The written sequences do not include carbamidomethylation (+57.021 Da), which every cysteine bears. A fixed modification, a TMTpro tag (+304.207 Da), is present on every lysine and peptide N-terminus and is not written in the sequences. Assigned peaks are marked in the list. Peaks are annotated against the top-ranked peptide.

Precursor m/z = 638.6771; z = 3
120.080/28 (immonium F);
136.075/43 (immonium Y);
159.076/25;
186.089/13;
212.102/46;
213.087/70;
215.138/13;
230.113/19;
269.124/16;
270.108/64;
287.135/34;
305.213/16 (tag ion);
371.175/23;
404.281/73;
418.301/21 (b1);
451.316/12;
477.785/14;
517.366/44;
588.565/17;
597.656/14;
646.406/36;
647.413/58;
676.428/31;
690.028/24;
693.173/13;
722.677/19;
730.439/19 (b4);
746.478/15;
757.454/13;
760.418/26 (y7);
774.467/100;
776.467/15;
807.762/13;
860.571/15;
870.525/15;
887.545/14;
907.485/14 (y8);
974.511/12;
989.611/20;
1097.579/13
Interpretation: LPSQYNFAMNVLGR
How sure: more likely than not, 80%
Other possibilities: nothing close
Precursor neutral mass: 1913.009 Da

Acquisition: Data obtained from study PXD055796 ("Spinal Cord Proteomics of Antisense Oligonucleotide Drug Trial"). The sample was obtained from Homo sapiens. Experimental condition: run type: fraction series; material: spinal cord tissue; extract: high-pH reversed-phase peptide fraction; fraction: 28. Digestion was done with trypsin. The measurements used Orbitrap Astral as the mass spectrometer and HCD for fragmentation.